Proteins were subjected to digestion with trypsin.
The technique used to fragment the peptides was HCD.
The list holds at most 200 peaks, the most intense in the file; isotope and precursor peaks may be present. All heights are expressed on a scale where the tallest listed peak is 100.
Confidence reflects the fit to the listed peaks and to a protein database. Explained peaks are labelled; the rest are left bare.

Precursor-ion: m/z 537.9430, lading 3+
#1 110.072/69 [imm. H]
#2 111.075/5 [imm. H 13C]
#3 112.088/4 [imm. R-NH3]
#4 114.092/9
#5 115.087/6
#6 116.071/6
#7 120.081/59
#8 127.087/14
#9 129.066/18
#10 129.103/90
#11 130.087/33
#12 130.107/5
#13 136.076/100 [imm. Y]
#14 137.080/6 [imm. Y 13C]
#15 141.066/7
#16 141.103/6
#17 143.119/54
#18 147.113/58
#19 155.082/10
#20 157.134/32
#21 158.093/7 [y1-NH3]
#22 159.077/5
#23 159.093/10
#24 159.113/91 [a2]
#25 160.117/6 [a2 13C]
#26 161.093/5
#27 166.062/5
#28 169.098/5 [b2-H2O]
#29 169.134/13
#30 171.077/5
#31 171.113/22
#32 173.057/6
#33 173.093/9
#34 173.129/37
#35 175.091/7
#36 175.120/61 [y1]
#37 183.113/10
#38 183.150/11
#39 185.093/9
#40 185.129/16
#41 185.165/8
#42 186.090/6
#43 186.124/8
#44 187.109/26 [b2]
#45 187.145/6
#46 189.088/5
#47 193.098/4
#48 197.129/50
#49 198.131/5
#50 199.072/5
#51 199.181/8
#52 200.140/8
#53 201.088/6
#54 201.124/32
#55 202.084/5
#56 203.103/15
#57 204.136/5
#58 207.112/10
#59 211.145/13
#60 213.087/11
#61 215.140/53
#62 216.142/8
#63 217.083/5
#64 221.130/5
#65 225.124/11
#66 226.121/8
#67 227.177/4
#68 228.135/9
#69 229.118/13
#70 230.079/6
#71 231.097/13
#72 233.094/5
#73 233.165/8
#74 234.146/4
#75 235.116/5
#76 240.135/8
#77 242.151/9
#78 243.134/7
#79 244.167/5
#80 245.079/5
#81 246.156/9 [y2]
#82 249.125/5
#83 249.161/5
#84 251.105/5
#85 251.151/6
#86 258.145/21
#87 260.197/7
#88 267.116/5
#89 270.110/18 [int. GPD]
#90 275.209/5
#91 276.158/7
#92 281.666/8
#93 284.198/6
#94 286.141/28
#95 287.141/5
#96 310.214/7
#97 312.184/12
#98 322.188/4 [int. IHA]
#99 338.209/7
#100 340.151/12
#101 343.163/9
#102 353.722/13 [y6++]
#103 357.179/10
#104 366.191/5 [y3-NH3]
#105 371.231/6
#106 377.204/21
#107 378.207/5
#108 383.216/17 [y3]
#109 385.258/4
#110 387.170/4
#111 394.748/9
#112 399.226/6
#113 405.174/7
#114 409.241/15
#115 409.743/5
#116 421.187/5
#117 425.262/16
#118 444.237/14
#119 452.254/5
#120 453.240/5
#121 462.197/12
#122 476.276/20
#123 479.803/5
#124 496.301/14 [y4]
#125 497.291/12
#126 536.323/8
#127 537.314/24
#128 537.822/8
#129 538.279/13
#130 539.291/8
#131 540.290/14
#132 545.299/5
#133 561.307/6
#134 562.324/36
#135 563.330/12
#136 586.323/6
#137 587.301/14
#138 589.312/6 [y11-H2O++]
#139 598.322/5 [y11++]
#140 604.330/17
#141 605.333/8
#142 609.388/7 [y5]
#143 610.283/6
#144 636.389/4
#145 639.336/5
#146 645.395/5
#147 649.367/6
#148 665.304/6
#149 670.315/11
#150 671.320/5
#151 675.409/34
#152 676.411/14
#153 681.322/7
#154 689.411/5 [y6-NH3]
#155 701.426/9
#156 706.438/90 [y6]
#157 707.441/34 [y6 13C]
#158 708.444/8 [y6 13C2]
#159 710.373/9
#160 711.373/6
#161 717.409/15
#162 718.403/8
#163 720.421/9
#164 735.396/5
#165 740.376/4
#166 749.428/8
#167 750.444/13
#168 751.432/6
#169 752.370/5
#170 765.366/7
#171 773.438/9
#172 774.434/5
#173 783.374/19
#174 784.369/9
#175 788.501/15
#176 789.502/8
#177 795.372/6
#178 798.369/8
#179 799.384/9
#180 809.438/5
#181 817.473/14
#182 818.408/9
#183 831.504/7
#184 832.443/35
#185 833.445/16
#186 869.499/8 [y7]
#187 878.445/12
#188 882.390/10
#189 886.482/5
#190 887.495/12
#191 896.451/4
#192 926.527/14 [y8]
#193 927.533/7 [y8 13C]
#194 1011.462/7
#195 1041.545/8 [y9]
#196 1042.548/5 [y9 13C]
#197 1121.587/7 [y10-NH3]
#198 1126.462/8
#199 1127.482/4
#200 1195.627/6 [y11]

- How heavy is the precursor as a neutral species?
  Multiplying (m/z − 1.00728) by 3 gives a neutral mass of 1610.807 Da.

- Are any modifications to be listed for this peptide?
  The answer is no.

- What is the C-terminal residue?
  Arginine (R).

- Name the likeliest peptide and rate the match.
  SVTEGPDGYPLIHAR [0.99]

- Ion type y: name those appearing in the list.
  y1, y2, y3, y4, y5, y6, y7, y8, y9 and y11.